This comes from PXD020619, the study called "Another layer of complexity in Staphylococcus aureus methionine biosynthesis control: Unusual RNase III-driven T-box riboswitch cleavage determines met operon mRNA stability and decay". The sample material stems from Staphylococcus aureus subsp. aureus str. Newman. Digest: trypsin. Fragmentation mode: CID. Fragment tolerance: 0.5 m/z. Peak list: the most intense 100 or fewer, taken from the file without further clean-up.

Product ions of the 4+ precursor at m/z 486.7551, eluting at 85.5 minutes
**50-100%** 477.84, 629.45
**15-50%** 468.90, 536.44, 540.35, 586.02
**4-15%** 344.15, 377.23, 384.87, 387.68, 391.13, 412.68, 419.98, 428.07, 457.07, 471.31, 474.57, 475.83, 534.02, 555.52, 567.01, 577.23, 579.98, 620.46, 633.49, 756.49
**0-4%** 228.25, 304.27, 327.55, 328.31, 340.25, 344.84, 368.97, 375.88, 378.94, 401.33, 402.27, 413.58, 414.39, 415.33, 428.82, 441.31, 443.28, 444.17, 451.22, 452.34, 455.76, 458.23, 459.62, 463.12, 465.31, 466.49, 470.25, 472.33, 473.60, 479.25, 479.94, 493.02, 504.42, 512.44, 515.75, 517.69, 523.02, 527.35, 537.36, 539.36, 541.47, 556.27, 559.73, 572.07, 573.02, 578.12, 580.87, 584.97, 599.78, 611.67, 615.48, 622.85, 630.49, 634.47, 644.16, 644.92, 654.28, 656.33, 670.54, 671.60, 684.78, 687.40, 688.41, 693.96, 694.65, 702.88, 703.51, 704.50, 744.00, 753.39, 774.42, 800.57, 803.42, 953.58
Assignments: 384.87 [y6 2+], 391.13 [y10 3+], 441.31 [b4], 468.90 [y12 3+], 536.44 [y9 2+], 540.35 [b5], 541.47 [b5 isotope], 586.02 [y10 2+], 629.45 [y11 2+], 687.40 [b6], 688.41 [b6 isotope], 702.88 [y12 2+]
Candidate: [Carbamidomethyl]-LGVNVFSVSTDTHFVHK (confidence 70%)
Neutral mass: 1942.991 Da